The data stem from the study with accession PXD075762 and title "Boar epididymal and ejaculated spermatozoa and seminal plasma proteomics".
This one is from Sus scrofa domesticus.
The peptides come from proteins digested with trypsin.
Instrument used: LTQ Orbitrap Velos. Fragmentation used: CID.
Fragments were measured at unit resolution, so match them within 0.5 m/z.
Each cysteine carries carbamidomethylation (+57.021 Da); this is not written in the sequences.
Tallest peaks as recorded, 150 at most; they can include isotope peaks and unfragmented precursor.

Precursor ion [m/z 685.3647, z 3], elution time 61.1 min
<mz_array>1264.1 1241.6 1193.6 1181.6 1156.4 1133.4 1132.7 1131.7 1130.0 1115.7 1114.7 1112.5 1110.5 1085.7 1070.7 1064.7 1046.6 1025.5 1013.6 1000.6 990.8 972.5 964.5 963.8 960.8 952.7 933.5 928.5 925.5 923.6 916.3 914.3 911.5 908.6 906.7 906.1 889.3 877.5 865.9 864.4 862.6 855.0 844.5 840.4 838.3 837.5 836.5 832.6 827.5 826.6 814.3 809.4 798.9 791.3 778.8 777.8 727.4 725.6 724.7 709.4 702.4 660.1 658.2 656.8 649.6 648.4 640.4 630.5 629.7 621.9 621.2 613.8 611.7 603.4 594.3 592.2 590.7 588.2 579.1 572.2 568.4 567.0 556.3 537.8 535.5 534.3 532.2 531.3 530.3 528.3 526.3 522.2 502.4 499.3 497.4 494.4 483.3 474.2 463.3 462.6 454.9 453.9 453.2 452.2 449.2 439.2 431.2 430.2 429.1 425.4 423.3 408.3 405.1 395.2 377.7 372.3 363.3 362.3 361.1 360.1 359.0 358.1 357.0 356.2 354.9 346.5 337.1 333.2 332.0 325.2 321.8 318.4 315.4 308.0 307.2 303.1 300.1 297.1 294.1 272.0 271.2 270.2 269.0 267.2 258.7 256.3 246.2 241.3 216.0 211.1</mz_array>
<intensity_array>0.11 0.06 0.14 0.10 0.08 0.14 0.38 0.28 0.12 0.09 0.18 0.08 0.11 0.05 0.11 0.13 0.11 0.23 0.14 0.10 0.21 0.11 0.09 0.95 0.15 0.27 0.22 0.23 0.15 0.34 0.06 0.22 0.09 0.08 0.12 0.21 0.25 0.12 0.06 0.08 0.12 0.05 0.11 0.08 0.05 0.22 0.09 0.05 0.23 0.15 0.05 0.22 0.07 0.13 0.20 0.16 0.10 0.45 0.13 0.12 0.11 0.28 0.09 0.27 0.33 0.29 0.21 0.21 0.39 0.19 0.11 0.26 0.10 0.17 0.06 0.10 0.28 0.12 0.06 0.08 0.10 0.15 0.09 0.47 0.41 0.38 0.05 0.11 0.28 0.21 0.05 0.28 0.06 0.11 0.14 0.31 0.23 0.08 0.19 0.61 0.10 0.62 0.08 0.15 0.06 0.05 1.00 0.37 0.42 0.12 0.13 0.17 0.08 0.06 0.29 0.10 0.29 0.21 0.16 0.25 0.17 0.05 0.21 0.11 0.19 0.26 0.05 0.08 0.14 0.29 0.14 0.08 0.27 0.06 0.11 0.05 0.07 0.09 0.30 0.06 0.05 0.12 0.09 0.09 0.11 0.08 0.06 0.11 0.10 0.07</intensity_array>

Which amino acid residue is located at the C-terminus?
R = arginine.

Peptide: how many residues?
Residue count: 21.

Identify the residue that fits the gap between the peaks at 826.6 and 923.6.
Delta = 97.0; match: proline (P) (residue mass 97.1).

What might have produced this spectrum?
GPGWVNLAPAPAPTPTPASPR 0.95

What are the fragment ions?
- y7, 725.6
- y8, 826.6
- y9, 923.6
- y9^2, 462.6
- b5, 497.4
- b10, 963.8
- b12, 1131.7
- b6-NH3, 594.3

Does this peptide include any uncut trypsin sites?
Missed cleavages: none.

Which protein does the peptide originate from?
Septin (SEPT12, A0A8D0VP24), residues 332 to 352; it is shared, with other genes numbering 2.

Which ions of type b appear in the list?
b5, b10 and b12.

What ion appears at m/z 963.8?
The signal at m/z 963.8 is annotated b10: the first 10 residues (GPGWVNLAPA), charge 1+.